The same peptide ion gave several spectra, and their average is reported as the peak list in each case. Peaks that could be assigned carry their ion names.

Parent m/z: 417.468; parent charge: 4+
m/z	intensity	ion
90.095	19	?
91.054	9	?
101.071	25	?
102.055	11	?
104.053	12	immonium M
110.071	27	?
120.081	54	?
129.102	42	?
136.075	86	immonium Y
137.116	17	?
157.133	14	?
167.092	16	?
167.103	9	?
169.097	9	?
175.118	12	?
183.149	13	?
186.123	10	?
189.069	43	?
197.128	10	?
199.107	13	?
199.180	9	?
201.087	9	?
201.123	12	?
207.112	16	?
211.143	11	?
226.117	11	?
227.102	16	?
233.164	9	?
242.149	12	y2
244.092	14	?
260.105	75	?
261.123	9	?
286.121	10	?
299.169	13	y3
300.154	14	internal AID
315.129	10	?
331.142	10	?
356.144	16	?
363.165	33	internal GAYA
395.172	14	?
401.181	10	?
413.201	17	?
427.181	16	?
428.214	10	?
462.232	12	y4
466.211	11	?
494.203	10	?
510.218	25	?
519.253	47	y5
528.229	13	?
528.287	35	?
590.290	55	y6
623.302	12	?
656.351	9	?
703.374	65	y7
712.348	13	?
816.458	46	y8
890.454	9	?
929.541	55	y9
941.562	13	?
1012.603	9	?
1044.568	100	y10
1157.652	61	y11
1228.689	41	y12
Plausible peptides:
1. M[Oxidation]GAYAIDLLLAGYGGR[Label:13C(6)15N(4)] (secure)
Formula: C68[13C]6H117N15[15N]4O22S
Source protein: ATP-dependent 6-phosphofructokinase isozyme 1 (pfkA, P0A796)
Residues: 268-283
Protein's organism: Escherichia coli
Order not shown by the fragments: M1-Y4, G15-R16

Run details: Derived from Escherichia coli. Fragmentation = HCD.